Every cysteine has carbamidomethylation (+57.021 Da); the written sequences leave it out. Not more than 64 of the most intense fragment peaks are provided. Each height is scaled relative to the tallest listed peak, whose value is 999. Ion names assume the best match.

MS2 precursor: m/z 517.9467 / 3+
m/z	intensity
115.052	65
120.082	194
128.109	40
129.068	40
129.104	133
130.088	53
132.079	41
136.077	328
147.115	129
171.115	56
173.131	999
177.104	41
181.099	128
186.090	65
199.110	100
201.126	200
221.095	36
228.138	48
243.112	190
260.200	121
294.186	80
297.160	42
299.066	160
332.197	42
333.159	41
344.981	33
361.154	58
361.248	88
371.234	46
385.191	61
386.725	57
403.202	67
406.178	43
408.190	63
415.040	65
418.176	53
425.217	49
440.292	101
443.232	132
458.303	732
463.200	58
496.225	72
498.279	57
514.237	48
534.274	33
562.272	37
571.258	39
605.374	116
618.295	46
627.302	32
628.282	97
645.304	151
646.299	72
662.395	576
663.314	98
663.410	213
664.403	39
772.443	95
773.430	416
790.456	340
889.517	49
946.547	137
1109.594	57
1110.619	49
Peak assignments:
| m/z | ion |
|---|---|
| 147.115 | y1 +K |
| 260.200 | y2 +I |
| 361.248 | y3 +T |
| 458.303 | y4 +P |
| 605.374 | y5 +F |
| 662.395 | y6 +G |
| 790.456 | y7 +Q |
| 889.517 | y8 +V |
| 946.547 | y9 +G |
| 201.126 | b2 +SL |
| 443.232 | b5 +GGQ |
| 663.314 | b7 +YG |
| 129.104 | y1-H2O |
| 130.088 | y1-NH3 |
| 440.292 | y4-H2O |
| 294.186 | y5-H2O(2+) |
| 772.443 | y7-H2O |
| 773.430 | y7-NH3 |
| 386.725 | y7-H2O(2+) |
| 297.160 | b4-H2O |
| 425.217 | b5-H2O |
| 645.304 | b7-H2O |
| 173.131 | a2 |
| 115.052 | internal GG |
| 171.115 | internal LG |
| 181.099 | internal PT-H2O |
| 186.090 | internal GQ |
| 199.110 | internal PT |
| 221.095 | internal YG |
| 228.138 | internal VQ |
| 243.112 | internal GGQ |
| 333.159 | internal QGF |
| 403.202 | internal GFPT |
| 406.178 | internal GGQY |
| 120.082 | Imm-F |
| 136.077 | Imm-Y |
Best candidate: SLGGQYGVQGFPTIK
Conf.: confident, 99%
Other possibilities: none close
Elemental formula: C71H110N18O21; Monoisotopic mass: 1550.8093 Da; Error: +5.8 ppm; Explained intensity: 79%; Taxon: Homo sapiens; Measured neutral mass: 1550.818 Da

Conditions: Material from Homo sapiens was analysed. Fragment ions were generated by HCD.